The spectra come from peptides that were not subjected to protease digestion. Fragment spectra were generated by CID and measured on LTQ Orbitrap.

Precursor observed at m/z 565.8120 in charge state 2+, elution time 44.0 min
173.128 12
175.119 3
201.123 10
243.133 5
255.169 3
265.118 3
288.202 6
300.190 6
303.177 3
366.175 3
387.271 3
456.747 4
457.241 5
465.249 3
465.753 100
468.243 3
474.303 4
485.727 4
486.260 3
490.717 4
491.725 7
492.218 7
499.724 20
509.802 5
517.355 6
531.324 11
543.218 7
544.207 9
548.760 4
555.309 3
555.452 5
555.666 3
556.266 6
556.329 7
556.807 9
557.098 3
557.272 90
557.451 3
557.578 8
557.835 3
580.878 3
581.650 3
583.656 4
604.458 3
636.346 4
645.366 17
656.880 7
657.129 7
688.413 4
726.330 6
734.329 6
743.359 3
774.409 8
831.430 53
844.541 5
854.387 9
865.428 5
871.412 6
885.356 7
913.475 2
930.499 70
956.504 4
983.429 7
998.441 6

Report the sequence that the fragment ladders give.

Precursor (2+) at m/z 565.8120: neutral mass 1129.609 Da.

Start at 19.018 (water plus a proton) and follow the y series from the C-terminus:
y1 175.119: +156.101 = R
y2 288.202: +113.083 = L/I
y3 387.271: +99.069 = V
y4 474.303: +87.032 = S
y5 531.324: +57.021 = G
y6 645.366: +114.042 = N
y7 774.409: +129.043 = E
y8 831.430: +57.021 = G
y9 930.499: +99.069 = V
What is left from the last y ion to MH+: 200.12 = a gap that may be L/I + S, or T + V (this step gives no order)

Stepping through the b ions from the N-terminus, beginning from a proton (1.007):
b2 201.123: +200.116 = a gap that may be L/I + S, or T + V (this step gives no order)
b3 300.190: +99.067 = V
b ion 486.260: +186.070 = a gap that may be W, or A + D, or E + G (this step gives no order)
b ion 956.504: +470.244 = an unread stretch
From the last b ion to the whole peptide (MH+ - H2O): 156.10 = R

The steps fix [200.116]VGENGSVLR, where a mass stands for residues that they leave open. L = Leu or Ile.

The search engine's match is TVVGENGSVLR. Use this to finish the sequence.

200.116: TV, 200.116 by calculation
Its calculated mass is 1129.609 Da, and the precursor gives 1129.609.

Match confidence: 99%
Assigned peaks: 175.119 y1; 288.202 y2; 387.271 y3; 474.303 y4; 531.324 y5; 645.366 y6; 774.409 y7; 831.430 y8; 930.499 y9; 465.753 y9^2; 201.123 b2; 300.190 b3; 486.260 b5; 956.504 b10; 913.475 y9-17; 456.747 y9-18^2; 457.241 y9-17^2; 468.243 b5-18; 173.128 a2; 556.807 precursor-18^2